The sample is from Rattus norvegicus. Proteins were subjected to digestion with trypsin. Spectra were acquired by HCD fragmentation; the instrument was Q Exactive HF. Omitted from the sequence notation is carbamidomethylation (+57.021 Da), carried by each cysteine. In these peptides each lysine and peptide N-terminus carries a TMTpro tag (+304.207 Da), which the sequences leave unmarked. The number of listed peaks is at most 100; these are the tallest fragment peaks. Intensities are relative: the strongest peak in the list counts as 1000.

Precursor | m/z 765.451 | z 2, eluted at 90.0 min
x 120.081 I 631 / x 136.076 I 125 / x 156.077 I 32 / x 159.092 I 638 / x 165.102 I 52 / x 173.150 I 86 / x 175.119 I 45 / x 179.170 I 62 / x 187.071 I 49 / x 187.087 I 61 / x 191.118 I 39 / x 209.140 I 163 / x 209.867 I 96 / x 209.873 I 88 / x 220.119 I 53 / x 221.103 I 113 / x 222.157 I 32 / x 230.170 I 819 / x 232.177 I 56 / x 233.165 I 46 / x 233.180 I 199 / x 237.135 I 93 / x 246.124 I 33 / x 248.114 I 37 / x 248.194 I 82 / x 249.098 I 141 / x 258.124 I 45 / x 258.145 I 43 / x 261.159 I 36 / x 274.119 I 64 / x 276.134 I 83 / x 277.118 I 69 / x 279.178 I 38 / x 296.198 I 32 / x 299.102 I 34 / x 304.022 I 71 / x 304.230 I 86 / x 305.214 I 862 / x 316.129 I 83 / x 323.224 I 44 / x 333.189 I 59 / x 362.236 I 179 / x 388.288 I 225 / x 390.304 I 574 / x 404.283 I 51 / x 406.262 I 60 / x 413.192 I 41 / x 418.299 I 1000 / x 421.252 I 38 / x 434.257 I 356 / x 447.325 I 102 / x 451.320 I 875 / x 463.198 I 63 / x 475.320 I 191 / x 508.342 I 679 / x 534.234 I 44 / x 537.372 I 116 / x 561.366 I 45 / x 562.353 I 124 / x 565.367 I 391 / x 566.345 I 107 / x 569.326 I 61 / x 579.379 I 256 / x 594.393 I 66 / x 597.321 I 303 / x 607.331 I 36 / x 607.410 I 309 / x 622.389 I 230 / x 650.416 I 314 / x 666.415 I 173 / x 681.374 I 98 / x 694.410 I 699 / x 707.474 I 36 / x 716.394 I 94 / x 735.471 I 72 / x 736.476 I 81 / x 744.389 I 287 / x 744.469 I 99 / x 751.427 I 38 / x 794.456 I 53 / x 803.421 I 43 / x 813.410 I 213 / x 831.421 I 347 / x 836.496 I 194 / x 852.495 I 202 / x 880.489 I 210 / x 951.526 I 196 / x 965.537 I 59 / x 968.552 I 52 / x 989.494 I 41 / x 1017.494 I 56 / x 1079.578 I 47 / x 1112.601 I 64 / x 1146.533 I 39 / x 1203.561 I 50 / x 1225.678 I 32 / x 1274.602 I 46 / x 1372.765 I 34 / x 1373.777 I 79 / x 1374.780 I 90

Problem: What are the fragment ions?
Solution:
120.081  imm(F)
159.092  imm(W)
258.124  internal WA
277.118  internal FE
305.214  whole tag
316.129  internal EW
390.304  a(1)
418.299  b(1)
451.320  y(1)
463.198  internal FEW
534.234  internal FEWA
537.372  a(2)
561.366  y(2)-18
562.353  y(2)-17
565.367  b(2)
579.379  y(2)
650.416  y(3)
666.415  a(3)
694.410  b(3)
836.496  y(4)
852.495  a(4)
880.489  b(4)
951.526  b(5)
965.537  y(5)
1079.578  b(6)
1112.601  y(6)

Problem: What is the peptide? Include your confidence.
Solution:
1. LFEWAQK: 99%
Likely also present: GLFIIDDK (2+), giving b(2) 475.320, y(2) 566.345, b(3) 622.389, y(3) 681.374, b(4) 735.471, y(4) 794.456